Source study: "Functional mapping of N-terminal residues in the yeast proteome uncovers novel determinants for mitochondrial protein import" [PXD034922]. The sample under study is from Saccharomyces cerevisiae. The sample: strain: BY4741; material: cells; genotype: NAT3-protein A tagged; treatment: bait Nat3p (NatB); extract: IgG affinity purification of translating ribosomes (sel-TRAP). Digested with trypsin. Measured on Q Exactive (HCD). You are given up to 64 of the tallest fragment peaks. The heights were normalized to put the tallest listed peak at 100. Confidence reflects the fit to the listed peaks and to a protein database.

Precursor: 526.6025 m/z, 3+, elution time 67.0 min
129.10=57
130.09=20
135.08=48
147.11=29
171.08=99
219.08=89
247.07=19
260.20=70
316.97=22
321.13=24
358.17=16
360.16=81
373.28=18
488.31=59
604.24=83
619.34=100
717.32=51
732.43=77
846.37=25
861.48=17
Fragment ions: 129.10: y1-18, 130.09: y1-17, 147.11: y1, 219.08: a2, 247.07: b2, 260.20: y2, 358.17: int(NKD), 360.16: int(LMD), 373.28: y3, 488.31: y4, 604.24: b5, 619.34: y5, 717.32: b6, 732.43: y6, 846.37: b7, 861.48: y7
Candidates: {"DMNKDIELMDLLK": "99%"}
PTMs: none; Theoretical neutral mass: 1576.7841 Da; Taxon: Saccharomyces cerevisiae; Neutral mass: 1576.786 Da; Stretches of unproven order: D1-M2, N3-D5